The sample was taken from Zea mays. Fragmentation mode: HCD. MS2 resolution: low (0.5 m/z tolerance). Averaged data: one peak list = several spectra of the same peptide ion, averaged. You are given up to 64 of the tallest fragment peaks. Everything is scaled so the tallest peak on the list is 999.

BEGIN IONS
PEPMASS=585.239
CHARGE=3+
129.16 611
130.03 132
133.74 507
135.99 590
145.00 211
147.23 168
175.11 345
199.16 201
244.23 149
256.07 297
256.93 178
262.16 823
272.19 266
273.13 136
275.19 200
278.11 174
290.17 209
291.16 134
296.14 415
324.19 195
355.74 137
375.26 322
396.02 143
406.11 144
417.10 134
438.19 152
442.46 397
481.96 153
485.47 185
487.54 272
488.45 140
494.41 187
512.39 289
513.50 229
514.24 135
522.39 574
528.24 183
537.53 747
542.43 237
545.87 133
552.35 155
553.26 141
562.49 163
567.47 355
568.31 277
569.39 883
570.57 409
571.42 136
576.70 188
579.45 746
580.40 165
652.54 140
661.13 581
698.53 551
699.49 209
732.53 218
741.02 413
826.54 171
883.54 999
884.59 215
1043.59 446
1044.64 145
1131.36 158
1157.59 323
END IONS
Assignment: GSEC(cam)YNC(cam)GQEGHISR
Posterior probability: 99%
Mods: carbamidomethylation on C4 and carbamidomethylation on C7
Formula: C68H104N24O27S2
Share of listed intensity explained: 53%
Order not fixed by the main ion series: G1-S2
Peak labels: imm. Y at 135.99, b2 at 145.00, y1 at 175.11, y2-H2O at 244.23, y2 at 262.16, y3 at 375.26, y8(2+) at 442.46, y12(3+) or y4-H2O at 494.41, y4 at 512.39, y9(2+) at 522.39, y13(3+) at 537.53, y5-NH3 at 552.35, y5 at 569.39, y5 13C at 570.57, y11(2+) at 661.13, y6 at 698.53, y6 13C at 699.49, y12(2+) at 741.02, y7 at 826.54, y8 at 883.54, y8 13C at 884.59, y9 at 1043.59, y9 13C at 1044.64, y10 at 1157.59